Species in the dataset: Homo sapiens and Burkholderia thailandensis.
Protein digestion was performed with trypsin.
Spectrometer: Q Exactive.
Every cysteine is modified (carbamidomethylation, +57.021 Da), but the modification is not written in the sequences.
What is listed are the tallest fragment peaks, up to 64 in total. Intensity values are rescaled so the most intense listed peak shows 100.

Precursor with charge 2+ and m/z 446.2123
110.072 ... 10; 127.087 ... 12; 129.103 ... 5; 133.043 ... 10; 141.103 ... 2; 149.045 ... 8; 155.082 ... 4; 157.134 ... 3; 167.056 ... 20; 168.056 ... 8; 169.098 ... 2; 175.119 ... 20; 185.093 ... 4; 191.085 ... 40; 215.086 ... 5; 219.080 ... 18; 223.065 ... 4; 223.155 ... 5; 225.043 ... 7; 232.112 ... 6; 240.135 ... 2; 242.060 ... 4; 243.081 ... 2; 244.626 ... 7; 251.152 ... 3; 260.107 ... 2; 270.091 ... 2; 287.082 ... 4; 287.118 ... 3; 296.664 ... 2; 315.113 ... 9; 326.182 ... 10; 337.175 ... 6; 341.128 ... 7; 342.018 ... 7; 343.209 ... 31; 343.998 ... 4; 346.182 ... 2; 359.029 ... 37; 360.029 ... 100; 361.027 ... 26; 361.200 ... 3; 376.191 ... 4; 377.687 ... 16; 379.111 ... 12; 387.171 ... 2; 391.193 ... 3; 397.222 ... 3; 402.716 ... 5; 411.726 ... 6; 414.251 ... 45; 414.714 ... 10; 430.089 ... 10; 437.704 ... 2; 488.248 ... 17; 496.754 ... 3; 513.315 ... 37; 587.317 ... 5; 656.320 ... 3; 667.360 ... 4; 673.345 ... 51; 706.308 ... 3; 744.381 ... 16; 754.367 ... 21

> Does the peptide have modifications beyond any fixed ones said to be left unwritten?
Yes: oxidation on M1.

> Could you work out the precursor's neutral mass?
The neutral mass is 890.410 Da, from (m/z − 1.00728) × 2.

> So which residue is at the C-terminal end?
Arginine, R.

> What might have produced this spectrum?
{"M[Oxidation]ACVAPAR": "99%"}

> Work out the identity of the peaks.
133.04 -> C(cam) immonium; 155.08 -> b(2)-CH4SO; 175.12 -> y(1); 191.09 -> a(2); 219.08 -> b(2); 240.14 -> int(APA); 315.11 -> b(3)-CH4SO; 326.18 -> y(3)-NH3; 337.18 -> y(6)²⁺; 343.21 -> y(3); 379.11 -> b(3); 397.22 -> y(4)-NH3; 437.70 -> precursor-NH3²⁺; 513.32 -> y(5); 656.32 -> y(6)-NH3; 673.35 -> y(6); 744.38 -> y(7)

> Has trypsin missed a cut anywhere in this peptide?
None present.

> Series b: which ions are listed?
b2 and b3.